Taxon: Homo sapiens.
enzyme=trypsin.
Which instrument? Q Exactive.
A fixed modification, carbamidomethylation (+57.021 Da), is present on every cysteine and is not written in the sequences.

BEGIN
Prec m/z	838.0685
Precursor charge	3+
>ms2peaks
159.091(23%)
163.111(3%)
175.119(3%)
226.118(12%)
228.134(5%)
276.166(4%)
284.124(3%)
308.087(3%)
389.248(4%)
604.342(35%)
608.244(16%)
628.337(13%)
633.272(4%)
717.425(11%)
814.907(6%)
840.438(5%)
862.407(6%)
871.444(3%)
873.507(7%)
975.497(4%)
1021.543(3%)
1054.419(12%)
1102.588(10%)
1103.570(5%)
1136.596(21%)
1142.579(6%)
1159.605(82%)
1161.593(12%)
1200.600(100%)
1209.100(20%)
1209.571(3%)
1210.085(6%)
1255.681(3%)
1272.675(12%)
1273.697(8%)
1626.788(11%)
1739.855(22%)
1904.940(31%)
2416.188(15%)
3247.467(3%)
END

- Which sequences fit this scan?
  {"NYCGLPGEYWLGNDK[Formyl]ISQLTR": 0.90}

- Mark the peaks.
    159.091 imm W
  175.119 y1
  276.166 y2
  284.124 int PGE
  389.248 y3
  604.342 y5
  608.244 b5
  628.337 y11-NH3^2+
  717.425 y6
  873.507 y7
  1054.419 b9
  1102.588 y9
  1142.579 y10-NH3
  1159.605 y10
  1255.681 y11-NH3
  1272.675 y11
  1904.940 y16

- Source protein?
  Fibrinogen beta chain (FGB, P02675), residues 314 to 334.

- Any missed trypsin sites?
  It has none.